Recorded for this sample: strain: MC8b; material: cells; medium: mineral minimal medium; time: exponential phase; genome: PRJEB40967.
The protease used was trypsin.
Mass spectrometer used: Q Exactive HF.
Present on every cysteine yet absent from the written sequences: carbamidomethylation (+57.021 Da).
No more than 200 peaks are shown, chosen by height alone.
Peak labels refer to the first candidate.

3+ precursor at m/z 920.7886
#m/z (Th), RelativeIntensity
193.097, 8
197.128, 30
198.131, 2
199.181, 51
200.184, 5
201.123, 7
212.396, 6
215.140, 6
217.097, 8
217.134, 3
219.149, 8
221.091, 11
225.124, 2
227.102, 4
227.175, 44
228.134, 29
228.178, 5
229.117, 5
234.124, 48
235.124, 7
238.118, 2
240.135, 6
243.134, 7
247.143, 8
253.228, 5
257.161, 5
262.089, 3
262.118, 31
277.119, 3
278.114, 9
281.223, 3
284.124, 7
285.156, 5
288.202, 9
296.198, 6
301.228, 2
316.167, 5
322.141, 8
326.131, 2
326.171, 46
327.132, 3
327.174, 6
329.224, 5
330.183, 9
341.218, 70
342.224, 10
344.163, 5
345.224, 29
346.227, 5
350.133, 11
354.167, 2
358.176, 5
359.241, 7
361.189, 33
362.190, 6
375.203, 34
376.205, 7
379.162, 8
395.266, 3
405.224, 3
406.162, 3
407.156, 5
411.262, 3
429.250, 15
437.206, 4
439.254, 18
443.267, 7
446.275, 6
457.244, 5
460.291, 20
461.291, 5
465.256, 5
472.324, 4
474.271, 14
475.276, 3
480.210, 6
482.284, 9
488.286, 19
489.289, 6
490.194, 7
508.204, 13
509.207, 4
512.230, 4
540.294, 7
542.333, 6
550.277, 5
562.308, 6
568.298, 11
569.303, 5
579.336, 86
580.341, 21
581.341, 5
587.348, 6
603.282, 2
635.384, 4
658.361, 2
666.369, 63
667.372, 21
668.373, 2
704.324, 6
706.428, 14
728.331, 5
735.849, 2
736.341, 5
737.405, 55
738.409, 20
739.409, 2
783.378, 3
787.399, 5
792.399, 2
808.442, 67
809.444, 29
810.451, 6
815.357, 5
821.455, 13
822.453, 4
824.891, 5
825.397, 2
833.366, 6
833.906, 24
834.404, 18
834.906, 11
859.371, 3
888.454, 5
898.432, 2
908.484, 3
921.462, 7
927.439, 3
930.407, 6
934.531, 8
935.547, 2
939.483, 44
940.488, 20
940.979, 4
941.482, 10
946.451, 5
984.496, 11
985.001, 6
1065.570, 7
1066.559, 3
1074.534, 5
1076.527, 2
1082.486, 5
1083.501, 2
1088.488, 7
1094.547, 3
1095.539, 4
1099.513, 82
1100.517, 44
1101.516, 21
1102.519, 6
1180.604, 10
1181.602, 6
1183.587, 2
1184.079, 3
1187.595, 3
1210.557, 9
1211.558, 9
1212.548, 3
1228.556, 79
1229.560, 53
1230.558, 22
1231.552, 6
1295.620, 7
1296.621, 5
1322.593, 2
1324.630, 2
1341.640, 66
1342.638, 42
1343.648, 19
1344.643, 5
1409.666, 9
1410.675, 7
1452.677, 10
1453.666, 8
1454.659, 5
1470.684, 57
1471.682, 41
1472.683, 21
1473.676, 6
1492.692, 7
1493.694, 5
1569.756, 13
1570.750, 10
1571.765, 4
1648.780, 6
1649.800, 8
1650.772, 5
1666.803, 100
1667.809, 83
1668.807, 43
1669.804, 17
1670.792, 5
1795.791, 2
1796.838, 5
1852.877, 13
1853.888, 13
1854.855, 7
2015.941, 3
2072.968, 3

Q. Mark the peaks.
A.
m/z 193.097: internal GY-CO
m/z 197.128: internal PV
m/z 198.131: internal PV 13C
m/z 199.181: a2
m/z 200.184: a2 13C
m/z 201.123: internal VT
m/z 215.140: internal EL-CO
m/z 219.149: internal FV-CO
m/z 221.091: internal GY
m/z 225.124: internal EL-H2O
m/z 227.102: internal EP
m/z 227.175: b2
m/z 228.134: internal LN
m/z 228.178: b2 13C
m/z 229.117: internal VE
m/z 234.124: internal NF-CO
m/z 243.134: internal EL
m/z 247.143: internal FV
m/z 262.118: internal NF
m/z 278.114: internal GYG
m/z 284.124: internal GEP
m/z 288.202: y2
m/z 322.141: internal TGY
m/z 326.171: internal EPV
m/z 327.174: internal EPV 13C
m/z 341.218: b3
m/z 342.224: b3 13C
m/z 345.224: y3
m/z 346.227: y3 13C
m/z 350.133: internal YGE
m/z 361.189: internal NFV
m/z 362.190: internal NFV 13C
m/z 375.203: internal LNF
m/z 376.205: internal LNF 13C
m/z 379.162: internal TGYG
m/z 405.224: internal PHGI
m/z 407.156: internal GYGE
m/z 439.254: internal PVEL
m/z 460.291: a4
m/z 461.291: a4 13C
m/z 465.256: y4-NH3
m/z 474.271: internal LNFV
m/z 475.276: internal LNFV 13C
m/z 482.284: y4
m/z 488.286: b4
m/z 489.289: b4 13C
m/z 562.308: y5-NH3
m/z 568.298: internal PVELE
m/z 569.303: internal PVELE 13C
m/z 579.336: y5
m/z 580.341: y5 13C
m/z 581.341: y5 13C2
m/z 666.369: y6
m/z 667.372: y6 13C
m/z 668.373: y6 13C2
m/z 728.331: internal PVELEC
m/z 735.849: y13 2+
m/z 737.405: y7
m/z 738.409: y7 13C
m/z 739.409: y7 13C2
m/z 808.442: y8
m/z 809.444: y8 13C
m/z 810.451: y8 13C2
m/z 833.906: y15 2+
m/z 834.404: y15 2+ 13C
m/z 834.906: y15 2+ 13C2
m/z 898.432: y16 2+
m/z 908.484: b8
m/z 939.483: y9
m/z 940.488: y9 13C
m/z 1066.559: a10
m/z 1082.486: y10-NH3
m/z 1094.547: b10
m/z 1099.513: y10
m/z 1100.517: y10 13C
m/z 1101.516: y10 13C2
m/z 1102.519: y10 13C3
m/z 1228.556: y11
m/z 1229.560: y11 13C
m/z 1230.558: y11 13C2
m/z 1231.552: y11 13C3
m/z 1341.640: y12
m/z 1342.638: y12 13C
m/z 1343.648: y12 13C2
m/z 1344.643: y12 13C3
m/z 1452.677: y13-H2O
m/z 1470.684: y13
m/z 1471.682: y13 13C
m/z 1472.683: y13 13C2
m/z 1473.676: y13 13C3
m/z 1569.756: y14
m/z 1570.750: y14 13C
m/z 1571.765: y14 13C2
m/z 1648.780: y15-H2O
m/z 1666.803: y15
m/z 1667.809: y15 13C
m/z 1668.807: y15 13C2
m/z 1669.804: y15 13C3
m/z 1852.877: y17
m/z 1853.888: y17 13C
m/z 2015.941: y18
m/z 2072.968: y19

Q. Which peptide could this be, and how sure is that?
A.
#1 ILNFVTGYGEPVELECMAASPHGIR - 99%
Likely also present: AGGVM(+15.99)NDDMIDAYIALR (2+, m/z 920.93): b4 285.156, y3 359.241, y4 472.324, y5 635.384, y6 706.428, y7 821.455, y8 934.531, y9 1065.570, y10 1180.604, y12 1409.666